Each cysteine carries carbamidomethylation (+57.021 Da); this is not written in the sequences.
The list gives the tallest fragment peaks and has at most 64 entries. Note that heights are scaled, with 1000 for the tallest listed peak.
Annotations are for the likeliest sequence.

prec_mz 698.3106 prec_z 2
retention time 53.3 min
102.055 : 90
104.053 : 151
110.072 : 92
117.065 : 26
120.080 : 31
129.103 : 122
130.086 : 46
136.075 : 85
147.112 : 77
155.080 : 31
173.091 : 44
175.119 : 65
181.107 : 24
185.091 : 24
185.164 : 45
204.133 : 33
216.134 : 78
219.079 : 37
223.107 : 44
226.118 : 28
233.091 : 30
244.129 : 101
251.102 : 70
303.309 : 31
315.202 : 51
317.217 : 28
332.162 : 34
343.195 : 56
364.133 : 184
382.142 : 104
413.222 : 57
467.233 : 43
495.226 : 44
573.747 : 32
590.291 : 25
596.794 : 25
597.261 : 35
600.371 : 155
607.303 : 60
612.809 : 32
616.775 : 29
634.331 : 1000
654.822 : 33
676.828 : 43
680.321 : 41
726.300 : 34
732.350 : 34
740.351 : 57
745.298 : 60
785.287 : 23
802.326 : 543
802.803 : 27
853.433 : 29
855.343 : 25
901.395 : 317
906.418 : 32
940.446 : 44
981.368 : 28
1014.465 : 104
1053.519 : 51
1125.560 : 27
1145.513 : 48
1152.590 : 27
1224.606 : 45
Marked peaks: 175.119 y1 +R; 413.222 y3 +TH; 745.298 y6 +GCD; 802.326 y7 +G; 901.395 y8 +V; 1014.465 y9 +L; 1145.513 y10 +M; 616.775 y11 2+ +S; 251.102 b2 +YS; 382.142 b3 +M; 495.226 b4 +L; 785.287 y7-NH3; 233.091 b2-H2O; 364.133 b3-H2O; 223.107 a2; 467.233 a4; 219.079 internal-SM; 332.162 internal-SML; 104.053 Imm-M; 110.072 Imm-H; 136.075 Imm-Y
Sequences that fit: {"YSMLVGGCDTHR": 0.99}
Mods: only the fixed ones
Calculated monoisotopic mass: 1394.6071 Da
Explained intensity: 43%
Bond coverage: 8 of 11
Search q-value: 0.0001
Residues whose order the peaks leave open: G7-D9, T10-H11

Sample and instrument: Proteins were cut into peptides with trypsin. Peptides were fragmented with HCD.